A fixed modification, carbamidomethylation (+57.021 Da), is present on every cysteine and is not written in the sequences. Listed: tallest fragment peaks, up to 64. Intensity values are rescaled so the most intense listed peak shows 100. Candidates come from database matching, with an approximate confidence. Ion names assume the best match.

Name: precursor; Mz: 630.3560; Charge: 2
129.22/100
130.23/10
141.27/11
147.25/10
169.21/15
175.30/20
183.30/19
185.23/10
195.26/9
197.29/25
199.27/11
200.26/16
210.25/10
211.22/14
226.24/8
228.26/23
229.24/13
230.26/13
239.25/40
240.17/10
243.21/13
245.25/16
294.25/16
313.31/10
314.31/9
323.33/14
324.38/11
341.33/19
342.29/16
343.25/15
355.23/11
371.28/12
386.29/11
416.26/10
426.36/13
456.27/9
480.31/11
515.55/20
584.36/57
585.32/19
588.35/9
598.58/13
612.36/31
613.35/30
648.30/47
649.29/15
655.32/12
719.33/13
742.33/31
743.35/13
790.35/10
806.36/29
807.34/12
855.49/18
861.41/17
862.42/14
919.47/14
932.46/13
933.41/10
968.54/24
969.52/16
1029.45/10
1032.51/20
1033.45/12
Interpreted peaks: 147.25: y1 +K, 294.25: y2 +M[Oxidation], 480.31: y4 +GE, 648.30: y6 +PA, 719.33: y7 +A, 806.36: y8 +S, 919.47: y9 +I, 1032.51: y10 +L, 228.26: b2 +KV, 341.33: b3 +L, 612.36: b6 +ISA, 129.22: y1-18, 210.25: b2-18, 211.22: b2-17, 323.33: b3-18, 200.26: a2, 313.31: a3, 426.36: a4, 649.29: y6 iso1, 807.34: y8 iso1, 1033.45: y10 iso1
Top candidate: KVLISAPAGEM[Oxidation]K
Assignment confidence: almost certain, 99%
Runners-up: none
Molecular formula: C55H98N14O17S
Monoisotopic mass: 1258.6955 Da
Error: +1.5 ppm
Intensity explained: 40%
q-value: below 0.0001
Protein match: Glyceraldehyde-3-phosphate dehydrogenase C (gapC, P58072)
Protein positions: 116-127
Species: Escherichia coli
Observed mass: 1258.697 Da

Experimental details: Organism(s): Escherichia coli. Digest: trypsin. Fragmentation: HCD; instrument: Orbitrap Fusion Lumos. Expect fragment mass errors of up to 0.5 m/z.